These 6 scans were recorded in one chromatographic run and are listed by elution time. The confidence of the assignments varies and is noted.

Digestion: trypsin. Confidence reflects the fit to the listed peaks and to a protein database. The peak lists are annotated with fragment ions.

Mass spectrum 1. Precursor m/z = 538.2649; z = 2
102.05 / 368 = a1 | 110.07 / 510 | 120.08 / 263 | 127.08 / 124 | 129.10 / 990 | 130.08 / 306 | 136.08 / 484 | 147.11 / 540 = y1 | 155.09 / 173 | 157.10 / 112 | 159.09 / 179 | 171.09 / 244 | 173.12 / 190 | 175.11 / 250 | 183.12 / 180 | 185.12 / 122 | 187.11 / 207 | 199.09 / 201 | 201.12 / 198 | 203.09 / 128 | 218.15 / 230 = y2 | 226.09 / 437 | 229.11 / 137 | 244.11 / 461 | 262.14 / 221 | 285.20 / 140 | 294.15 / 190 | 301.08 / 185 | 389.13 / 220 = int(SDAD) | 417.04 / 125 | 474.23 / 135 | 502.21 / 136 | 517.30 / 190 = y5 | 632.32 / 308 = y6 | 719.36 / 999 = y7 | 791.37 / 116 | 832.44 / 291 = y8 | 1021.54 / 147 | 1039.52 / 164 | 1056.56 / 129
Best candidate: ENISDADIAK - 99%
Intensity explained: 29%
Bonds covered: 6 of 9
Precursor neutral mass: 1074.515 Da
Peptide ends: one end was not made by the enzyme
Order taken from the database: E1-N2, A6-I8

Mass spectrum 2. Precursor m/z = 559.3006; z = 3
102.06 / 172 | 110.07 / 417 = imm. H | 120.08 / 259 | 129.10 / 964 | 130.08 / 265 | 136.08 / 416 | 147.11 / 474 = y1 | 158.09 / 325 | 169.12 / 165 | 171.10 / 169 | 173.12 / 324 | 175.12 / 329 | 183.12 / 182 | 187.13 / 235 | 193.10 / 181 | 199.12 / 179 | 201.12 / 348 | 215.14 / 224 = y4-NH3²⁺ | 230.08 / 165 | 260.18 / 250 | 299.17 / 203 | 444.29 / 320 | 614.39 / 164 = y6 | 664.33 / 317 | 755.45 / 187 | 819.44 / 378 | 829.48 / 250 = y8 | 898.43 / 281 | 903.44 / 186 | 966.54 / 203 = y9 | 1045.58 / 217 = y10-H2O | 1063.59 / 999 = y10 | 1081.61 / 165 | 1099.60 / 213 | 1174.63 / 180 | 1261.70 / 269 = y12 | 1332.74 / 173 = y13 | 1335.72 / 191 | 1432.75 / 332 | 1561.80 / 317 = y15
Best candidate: IDNAPTPHNTPASVLK isolated at M+1 - 99%
Intensity explained: 32%
Bonds covered: 8 of 15
Precursor neutral mass: 1674.880 Da (M+1 peak)
Order taken from the database: D2-N3, P5-T6, N9-T10, P11-L15

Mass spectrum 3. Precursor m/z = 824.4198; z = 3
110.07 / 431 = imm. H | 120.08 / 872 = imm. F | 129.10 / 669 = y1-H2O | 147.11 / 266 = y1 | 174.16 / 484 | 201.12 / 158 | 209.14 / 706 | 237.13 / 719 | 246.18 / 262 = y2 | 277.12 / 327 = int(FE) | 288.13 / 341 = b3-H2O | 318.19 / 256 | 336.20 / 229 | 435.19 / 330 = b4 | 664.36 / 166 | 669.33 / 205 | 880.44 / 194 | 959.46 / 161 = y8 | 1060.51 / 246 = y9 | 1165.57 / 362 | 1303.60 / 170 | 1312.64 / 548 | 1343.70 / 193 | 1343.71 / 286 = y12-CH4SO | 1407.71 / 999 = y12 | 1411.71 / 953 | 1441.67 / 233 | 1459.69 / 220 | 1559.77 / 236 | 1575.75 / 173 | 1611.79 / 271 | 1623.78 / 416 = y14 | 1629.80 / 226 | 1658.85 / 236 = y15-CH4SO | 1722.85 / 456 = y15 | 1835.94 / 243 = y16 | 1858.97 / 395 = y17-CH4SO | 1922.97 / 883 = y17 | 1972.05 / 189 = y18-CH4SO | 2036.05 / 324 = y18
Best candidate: ASFEISLVSEPHLTHLSNM[+15.9949]DVK isolated at M+1 - 90%
Intensity explained: 55%
Bonds covered: 10 of 21
Precursor neutral mass: 2470.238 Da (M+1 peak)
Order taken from the database: A1-E4, S9-E10, P11-L13, H15-D20

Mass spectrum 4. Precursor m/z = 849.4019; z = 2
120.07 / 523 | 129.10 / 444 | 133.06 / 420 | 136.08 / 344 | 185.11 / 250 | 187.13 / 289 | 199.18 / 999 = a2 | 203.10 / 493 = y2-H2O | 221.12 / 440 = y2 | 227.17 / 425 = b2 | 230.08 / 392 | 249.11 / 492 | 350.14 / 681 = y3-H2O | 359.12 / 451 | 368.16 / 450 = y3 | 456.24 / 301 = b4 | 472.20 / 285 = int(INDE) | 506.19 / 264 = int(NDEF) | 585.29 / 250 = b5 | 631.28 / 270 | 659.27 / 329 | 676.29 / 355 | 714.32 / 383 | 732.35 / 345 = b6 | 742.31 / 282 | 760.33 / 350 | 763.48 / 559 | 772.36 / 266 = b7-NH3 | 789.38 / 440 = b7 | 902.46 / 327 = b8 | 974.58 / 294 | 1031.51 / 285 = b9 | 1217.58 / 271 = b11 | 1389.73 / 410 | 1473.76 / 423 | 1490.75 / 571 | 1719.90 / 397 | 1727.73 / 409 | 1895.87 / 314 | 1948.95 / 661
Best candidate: IINDEFGIEEGLM[+15.9949]TT - 99%
Intensity explained: 40%
Bonds covered: 10 of 14
Precursor neutral mass: 1696.789 Da
Peptide ends: one end was not made by the enzyme
Order taken from the database: N3-D4, E10-G11

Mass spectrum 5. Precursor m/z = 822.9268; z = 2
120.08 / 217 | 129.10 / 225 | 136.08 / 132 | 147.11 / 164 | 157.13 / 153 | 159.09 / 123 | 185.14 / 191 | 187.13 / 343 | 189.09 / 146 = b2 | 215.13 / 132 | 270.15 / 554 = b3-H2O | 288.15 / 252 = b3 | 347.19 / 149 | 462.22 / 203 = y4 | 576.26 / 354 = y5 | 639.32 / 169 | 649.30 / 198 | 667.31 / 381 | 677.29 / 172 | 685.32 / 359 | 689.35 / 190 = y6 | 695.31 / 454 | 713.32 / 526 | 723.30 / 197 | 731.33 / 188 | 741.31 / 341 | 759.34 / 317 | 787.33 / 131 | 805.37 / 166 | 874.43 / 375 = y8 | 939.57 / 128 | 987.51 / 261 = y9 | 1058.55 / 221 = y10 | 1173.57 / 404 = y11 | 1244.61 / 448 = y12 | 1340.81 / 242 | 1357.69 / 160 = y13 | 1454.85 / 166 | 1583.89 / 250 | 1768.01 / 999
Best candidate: TSVLADALNAINN[+0.9840]AEK - 95%
Intensity explained: 33%
Bonds covered: 10 of 15
Precursor neutral mass: 1643.839 Da
Order taken from the database: T1-S2, N9-A10, N13-K16

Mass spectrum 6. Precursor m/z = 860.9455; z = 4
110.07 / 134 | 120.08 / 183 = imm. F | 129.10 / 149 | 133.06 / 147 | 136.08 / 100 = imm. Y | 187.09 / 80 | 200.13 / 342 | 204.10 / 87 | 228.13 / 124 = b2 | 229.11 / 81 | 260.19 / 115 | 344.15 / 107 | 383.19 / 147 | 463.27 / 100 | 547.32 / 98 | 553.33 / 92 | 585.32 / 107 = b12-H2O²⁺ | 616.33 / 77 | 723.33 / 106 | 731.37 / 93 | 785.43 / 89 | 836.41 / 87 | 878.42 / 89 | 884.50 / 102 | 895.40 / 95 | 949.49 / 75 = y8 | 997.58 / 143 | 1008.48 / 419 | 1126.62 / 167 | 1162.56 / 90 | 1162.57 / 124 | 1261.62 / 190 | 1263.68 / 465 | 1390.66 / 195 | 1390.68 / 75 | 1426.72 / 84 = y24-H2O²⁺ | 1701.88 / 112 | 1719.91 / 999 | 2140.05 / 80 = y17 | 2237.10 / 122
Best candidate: NIVSGVAGTKPYIYQFFEDFTLTIKDEESK isolated at M+1 - 60%
Precursor neutral mass: 3439.753 Da (M+1 peak)